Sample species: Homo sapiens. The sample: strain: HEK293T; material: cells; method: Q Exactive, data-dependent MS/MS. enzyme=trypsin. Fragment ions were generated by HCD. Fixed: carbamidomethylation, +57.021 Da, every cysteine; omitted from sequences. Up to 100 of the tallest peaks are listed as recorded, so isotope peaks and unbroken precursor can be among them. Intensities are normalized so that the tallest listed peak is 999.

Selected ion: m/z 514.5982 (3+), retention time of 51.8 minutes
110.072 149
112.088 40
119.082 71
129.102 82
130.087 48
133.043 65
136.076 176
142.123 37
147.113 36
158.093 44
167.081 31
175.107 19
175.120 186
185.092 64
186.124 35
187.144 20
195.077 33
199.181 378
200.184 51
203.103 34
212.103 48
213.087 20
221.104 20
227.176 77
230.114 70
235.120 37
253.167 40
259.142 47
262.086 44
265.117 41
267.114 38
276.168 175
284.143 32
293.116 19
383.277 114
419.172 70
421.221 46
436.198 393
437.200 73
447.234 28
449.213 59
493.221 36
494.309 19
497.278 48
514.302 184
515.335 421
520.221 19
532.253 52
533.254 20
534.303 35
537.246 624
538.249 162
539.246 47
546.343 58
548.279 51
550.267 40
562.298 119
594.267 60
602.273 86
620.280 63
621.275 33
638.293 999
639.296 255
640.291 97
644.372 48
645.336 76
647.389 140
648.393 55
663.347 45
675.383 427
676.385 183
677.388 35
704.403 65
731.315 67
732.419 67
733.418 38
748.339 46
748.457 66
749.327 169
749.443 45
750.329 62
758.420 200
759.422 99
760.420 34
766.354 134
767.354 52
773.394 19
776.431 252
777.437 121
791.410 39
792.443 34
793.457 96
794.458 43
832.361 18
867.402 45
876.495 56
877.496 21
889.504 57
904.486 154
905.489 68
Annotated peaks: 175.12 y1, 276.17 y2, 436.20 y3, 537.25 y4, 638.29 y5, 766.35 y6, 867.40 y7, 227.18 b2, 383.28 b3, 546.34 b4, 675.38 b5, 776.43 b6, 904.49 b7, 158.09 y1-NH3, 259.14 y2-NH3, 419.17 y3-NH3, 520.22 y4-NH3, 620.28 y5-H2O, 748.34 y6-H2O, 749.33 y6-NH3, 758.42 b6-H2O, 199.18 a2, 647.39 a5, 876.50 a7, 175.11 internal TT-CO, 185.09 internal TT-H2O, 203.10 internal TT, 212.10 internal TQ-H2O, 230.11 internal TQ, 262.09 internal TC, 265.12 internal YE-CO, 293.12 internal YE, 449.21 internal RYE, 550.27 internal RYET, 562.30 internal IRYE, 112.09 imm(R-NH3), 133.04 imm(C(cam)), 136.08 imm(Y), 200.18 a2 13C, 437.20 y3 13C, 538.25 y4 13C, 639.30 y5 13C, 648.39 a5 13C, 676.39 b5 13C, 677.39 b5 13C2, 750.33 y6-NH3 13C, 759.42 b6-H2O 13C, 760.42 b6-H2O 13C2, 767.35 y6 13C, 777.44 b6 13C, 877.50 a7 13C, 905.49 b7 13C
Assignment: LIRYETQTTCTR
Probability: 0.99
Competing matches: none in contention
Formula: C64H108N20O22S
Calculated monoisotopic mass: 1540.7668 Da
Source protein: Mdm2-binding protein (MTBP, Q96DY7)
Protein positions: 682-693